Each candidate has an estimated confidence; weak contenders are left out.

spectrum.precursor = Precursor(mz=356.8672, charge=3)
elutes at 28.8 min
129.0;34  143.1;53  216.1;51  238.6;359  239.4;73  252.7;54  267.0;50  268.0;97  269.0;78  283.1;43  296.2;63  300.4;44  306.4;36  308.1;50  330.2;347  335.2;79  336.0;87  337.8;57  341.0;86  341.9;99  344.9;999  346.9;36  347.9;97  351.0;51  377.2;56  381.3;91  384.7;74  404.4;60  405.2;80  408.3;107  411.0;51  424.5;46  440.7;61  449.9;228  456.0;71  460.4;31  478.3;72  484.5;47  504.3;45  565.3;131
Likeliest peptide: (cam)-IHPVSTMVK
Est. probability: 0.75
Competing matches: IH(cam)PVSTMVK (0.10)
Positional isomers that this scan does not fully resolve.
From protein: L-lactate dehydrogenase B chain (Ldhb, P16125) | Taxon: Mus musculus
Explained peaks for the leading candidate:
129.0;34[unassigned]  143.1;53[a1]  216.1;51[unassigned]  238.6;359[unassigned]  239.4;73[unassigned]  252.7;54[b4²⁺]  267.0;50[unassigned]  268.0;97[unassigned]  269.0;78[unassigned]  283.1;43[y5²⁺]  296.2;63[b5²⁺]  300.4;44[unassigned]  306.4;36[unassigned]  308.1;50[b2]  330.2;347[unassigned]  335.2;79[unassigned]  336.0;87[unassigned]  337.8;57[unassigned]  341.0;86[unassigned]  341.9;99[unassigned]  344.9;999[unassigned]  346.9;36[unassigned]  347.9;97[unassigned]  351.0;51[unassigned]  377.2;56[unassigned]  381.3;91[y7²⁺]  384.7;74[unassigned]  404.4;60[unassigned]  405.2;80[b3]  408.3;107[unassigned]  411.0;51[unassigned]  424.5;46[unassigned]  440.7;61[unassigned]  449.9;228[y8²⁺]  456.0;71[unassigned]  460.4;31[unassigned]  478.3;72[y4]  484.5;47[unassigned]  504.3;45[b4]  565.3;131[y5]

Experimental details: Sample: Mus musculus. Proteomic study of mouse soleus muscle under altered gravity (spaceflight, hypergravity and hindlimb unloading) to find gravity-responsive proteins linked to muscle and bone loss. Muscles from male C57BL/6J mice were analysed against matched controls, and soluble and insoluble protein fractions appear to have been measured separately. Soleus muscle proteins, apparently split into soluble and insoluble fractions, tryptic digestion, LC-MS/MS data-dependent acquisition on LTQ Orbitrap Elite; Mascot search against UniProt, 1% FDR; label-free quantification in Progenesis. Digestion enzyme: trypsin. Instrument: LTQ Orbitrap Elite, CID. Fragments were measured at unit resolution, so match them within 0.5 m/z.